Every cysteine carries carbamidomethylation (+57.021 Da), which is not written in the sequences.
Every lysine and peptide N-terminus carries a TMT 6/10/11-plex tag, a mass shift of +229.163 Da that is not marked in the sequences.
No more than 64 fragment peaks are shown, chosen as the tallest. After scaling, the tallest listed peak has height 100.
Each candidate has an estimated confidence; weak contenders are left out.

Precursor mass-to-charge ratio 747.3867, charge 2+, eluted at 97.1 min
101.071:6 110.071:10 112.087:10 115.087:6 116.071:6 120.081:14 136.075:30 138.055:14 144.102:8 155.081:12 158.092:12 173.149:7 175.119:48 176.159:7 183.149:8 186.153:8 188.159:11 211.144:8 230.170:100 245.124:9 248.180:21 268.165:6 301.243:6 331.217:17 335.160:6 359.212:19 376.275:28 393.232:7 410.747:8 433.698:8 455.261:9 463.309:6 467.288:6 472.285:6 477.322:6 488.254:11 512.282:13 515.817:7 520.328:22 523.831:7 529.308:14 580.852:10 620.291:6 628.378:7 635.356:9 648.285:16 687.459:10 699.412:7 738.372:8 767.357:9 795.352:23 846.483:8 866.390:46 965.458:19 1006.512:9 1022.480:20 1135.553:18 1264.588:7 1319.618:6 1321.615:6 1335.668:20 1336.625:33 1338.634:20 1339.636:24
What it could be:
#1 EECFAVGPLSR [0.99]
Mods: only the fixed ones
Formula: C62[13C]4H105N16[15N]O20S
Calculated monoisotopic mass: 1492.7547 Da
Precursor mass error: +2.8 ppm
Matched intensity: 53%
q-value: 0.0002
Taxon: Mus musculus
Peak identities:
101.071 6 unknown
110.071 10 unknown
112.087 10 immonium R-NH3
115.087 6 unknown
116.071 6 unknown
120.081 14 immonium F
136.075 30 unknown
138.055 14 unknown
144.102 8 unknown
155.081 12 unknown
158.092 12 y1-NH3
173.149 7 unknown
175.119 48 y1
176.159 7 unknown
183.149 8 unknown
186.153 8 unknown
188.159 11 unknown
211.144 8 unknown
230.170 100 whole tag
245.124 9 y2-NH3
248.180 21 unknown
268.165 6 int. GPL
301.243 6 unknown
331.217 17 a1
335.160 6 unknown
359.212 19 b1
376.275 28 unknown
393.232 7 unknown
410.747 8 unknown
433.698 8 unknown
455.261 9 y4-NH3
463.309 6 unknown
467.288 6 unknown
472.285 6 y4
477.322 6 unknown
488.254 11 b2
512.282 13 y5-NH3
515.817 7 unknown
520.328 22 unknown
523.831 7 unknown
529.308 14 y5
580.852 10 unknown
620.291 6 a3
628.378 7 y6
635.356 9 unknown
648.285 16 b3
687.459 10 unknown
699.412 7 y7
738.372 8 parent-H2O^2
767.357 9 a4
795.352 23 b4
846.483 8 y8
866.390 46 b5
965.458 19 b6
1006.512 9 y9
1022.480 20 b7
1135.553 18 y10
1264.588 7 unknown
1319.618 6 unknown
1321.615 6 unknown
1335.668 20 unknown
1336.625 33 unknown
1338.634 20 unknown
1339.636 24 unknown

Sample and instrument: The sample under study is from Mus musculus. Conditions of this sample: material: primary lung fibroblasts; tmt channels: control, hypoosmotic, hyperosmotic, low temperature, high temperature (duplicates) mixed in one run. enzyme=trypsin. Instrument used: Q Exactive. Fragmentation used: HCD.